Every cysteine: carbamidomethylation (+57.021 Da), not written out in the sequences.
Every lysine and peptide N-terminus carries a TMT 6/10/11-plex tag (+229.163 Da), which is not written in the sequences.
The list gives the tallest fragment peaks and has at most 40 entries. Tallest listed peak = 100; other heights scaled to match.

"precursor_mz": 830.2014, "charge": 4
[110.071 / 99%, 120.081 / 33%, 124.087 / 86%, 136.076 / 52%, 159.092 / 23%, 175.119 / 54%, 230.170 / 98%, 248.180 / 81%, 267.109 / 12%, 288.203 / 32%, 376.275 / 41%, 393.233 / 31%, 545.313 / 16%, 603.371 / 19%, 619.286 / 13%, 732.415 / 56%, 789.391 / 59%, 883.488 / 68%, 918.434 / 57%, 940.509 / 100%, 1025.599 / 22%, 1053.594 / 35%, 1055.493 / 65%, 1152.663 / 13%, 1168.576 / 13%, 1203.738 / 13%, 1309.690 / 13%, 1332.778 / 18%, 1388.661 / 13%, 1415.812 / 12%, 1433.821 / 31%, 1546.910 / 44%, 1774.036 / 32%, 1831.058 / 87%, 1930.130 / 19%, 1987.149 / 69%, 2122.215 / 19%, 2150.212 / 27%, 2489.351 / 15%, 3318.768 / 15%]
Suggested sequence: LSDSTLKETLLNGVGYLHEGLSPMER - 99%
Error: +0.7 ppm | Matched intensity: 57% | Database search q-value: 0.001 | Neutral mass: 3316.776 Da
Peaks accounted for: 110.071 immonium H; 230.170 tag ion; 1831.058 b13; 1987.149 b15; 1055.493 y9; 789.391 y7; 918.434 y8; 175.119 y1; 136.076 immonium Y; 1546.910 b10; 1774.036 b12; 1433.821 b9; 2150.212 b16; 2122.215 a16; 1930.130 b14; 1332.778 b8; 545.313 b3; 1168.576 y10; 1203.738 b7; 1388.661 y12; 619.286 y5; 1415.812 b9-H2O; 267.109 int HE

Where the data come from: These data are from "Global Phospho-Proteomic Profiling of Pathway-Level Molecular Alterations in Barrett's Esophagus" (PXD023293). Sample organism: Homo sapiens. Recorded for this sample: material: esophageal biopsy; multiplexed: Barrett's esophagus, paired adjacent normal and non-Barrett's control biopsies. The digest was prepared with trypsin. What were the spectra measured on? Q Exactive HF-X. These are deconvoluted peaks, so an ion of higher charge, the precursor included, can appear at its 1+ m/z.